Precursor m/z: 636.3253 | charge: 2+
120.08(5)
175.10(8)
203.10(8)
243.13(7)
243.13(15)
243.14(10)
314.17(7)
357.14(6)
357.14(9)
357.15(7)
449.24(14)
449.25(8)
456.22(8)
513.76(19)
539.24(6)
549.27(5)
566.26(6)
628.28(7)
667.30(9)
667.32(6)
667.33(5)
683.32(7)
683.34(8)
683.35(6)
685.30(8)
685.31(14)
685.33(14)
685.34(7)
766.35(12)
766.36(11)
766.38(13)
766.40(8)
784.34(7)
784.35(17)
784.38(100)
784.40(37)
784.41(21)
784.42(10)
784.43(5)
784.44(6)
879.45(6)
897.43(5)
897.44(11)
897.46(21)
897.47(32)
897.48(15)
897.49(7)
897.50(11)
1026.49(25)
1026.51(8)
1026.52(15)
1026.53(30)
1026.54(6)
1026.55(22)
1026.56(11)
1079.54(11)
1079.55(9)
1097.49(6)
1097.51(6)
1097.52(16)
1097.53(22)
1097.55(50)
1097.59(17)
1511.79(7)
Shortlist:
1. TPGSDVAGVIEAVG: fairly confident
Chemical formula: C54H90N14O21; Intensity explained: 31%; Backbone bonds with an ion: 5 of 13; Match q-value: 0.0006; Source protein: Quinone oxidoreductase (CRYZ, Q08257); Position in protein: 68-81; Taxon: Homo sapiens; Stretches of unproven order: T1-G8, V13-G14
What each peak is: 175.10 (y2); 314.17 (IEA internal); 357.14 (PGSD internal); 539.24 (b6-H2O); 667.30 (b8-H2O); 685.31 (b8); 766.38 (b9-H2O); 784.38 (b9); 879.45 (b10-H2O); 897.47 (b10); 1026.51 (b11); 1079.54 (b12-H2O); 1097.55 (b12)

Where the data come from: The sample was prepared from Homo sapiens. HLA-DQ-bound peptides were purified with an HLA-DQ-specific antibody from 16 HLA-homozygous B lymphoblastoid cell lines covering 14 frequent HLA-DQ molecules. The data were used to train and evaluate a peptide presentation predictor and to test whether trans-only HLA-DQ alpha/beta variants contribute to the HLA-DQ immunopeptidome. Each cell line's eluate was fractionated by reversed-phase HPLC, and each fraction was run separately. Experimental condition: run type: fraction series; strain: IHW09090; material: HLA-homozygous B lymphoblastoid cells; medium: RPMI with 15% fetal bovine serum and sodium pyruvate; extract: HLA-DQ-bound peptides (SPVL3 antibody affinity eluate); fraction: RP-HPLC fraction 23. The peptides under study were measured in the absence of a protease digestion step. The instrument in this experiment was TripleTOF 5600.